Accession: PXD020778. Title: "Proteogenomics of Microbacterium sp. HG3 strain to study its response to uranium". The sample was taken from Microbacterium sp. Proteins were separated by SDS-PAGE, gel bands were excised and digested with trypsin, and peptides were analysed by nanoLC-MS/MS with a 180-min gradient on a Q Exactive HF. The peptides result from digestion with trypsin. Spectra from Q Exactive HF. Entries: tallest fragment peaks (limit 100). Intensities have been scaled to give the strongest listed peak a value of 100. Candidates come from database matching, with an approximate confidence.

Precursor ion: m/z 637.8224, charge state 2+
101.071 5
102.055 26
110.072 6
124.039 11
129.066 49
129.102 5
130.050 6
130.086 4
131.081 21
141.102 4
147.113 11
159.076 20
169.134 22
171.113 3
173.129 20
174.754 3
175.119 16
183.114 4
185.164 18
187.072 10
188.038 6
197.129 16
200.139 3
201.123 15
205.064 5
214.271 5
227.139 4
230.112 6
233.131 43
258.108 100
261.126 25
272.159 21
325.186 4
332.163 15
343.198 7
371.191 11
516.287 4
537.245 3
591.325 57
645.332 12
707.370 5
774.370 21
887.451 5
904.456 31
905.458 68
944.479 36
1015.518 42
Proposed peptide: AGEIPTDPGVYR
Match confidence: 90%
PTMs: none | Formula: C56H87N15O19 | Calculated monoisotopic mass: 1273.6303 Da | Precursor mass error: -0.0 ppm | Bonds covered: 5 of 11 | Residues the ladder does not order: A1-G2, P5-D7, P8-Y11
Annotation:
a2: 101.07
immonium E: 102.06
b2: 129.07
y1: 175.12
a3: 230.11
b3: 258.11
a4: 343.20
b4: 371.19
y5: 591.33
y8: 904.46
Looks chimeric with: M(+15.99)LAGLEEVNAGR (2+), giving b2 261.13, b3 332.16, y5 516.29, y6 645.33, y7 774.37, y9 944.48, y10 1015.52